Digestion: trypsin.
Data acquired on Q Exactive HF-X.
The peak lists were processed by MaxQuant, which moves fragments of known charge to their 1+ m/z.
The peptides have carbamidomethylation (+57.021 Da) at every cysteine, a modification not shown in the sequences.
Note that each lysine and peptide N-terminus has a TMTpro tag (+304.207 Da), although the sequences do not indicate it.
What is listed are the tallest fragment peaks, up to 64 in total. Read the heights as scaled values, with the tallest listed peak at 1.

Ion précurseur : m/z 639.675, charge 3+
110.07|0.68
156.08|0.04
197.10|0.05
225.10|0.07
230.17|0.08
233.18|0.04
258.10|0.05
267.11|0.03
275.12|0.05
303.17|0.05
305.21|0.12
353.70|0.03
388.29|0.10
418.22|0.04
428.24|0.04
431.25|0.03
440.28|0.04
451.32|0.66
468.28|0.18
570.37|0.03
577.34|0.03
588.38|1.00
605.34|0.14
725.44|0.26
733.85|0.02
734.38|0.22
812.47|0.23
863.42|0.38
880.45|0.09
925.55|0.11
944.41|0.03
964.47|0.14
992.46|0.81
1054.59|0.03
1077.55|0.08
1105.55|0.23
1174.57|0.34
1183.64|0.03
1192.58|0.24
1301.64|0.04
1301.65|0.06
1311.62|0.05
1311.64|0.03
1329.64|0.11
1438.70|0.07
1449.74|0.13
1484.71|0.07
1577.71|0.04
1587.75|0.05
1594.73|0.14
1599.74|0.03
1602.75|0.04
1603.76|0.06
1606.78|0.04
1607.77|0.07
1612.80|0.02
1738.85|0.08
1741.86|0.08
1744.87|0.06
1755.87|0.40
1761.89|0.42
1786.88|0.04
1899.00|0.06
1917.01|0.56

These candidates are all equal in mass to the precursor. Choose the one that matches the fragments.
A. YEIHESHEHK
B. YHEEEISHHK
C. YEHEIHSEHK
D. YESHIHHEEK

The answer is B.

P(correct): 99%
Annotated peaks: 110.07 immonium H, 197.10 internal SH-CO, 225.10 internal SH, 267.11 internal HE, 275.12 internal HH, 303.17 b2²⁺, 305.21 intact tag, 440.28 a1, 451.32 y1, 468.28 b1, 570.37 y2-H2O, 577.34 a2, 588.38 y2, 605.34 b2, 725.44 y3, 733.85 b9²⁺, 734.38 b3, 812.47 y4, 863.42 b4, 925.55 y5, 964.47 a5, 992.46 b5, 1054.59 y6, 1077.55 a6, 1105.55 b6, 1174.57 b7-H2O, 1183.64 y7, 1192.58 b7, 1301.64 a8, 1311.64 b8-H2O, 1329.64 b8, 1449.74 y9, 1917.01 precursor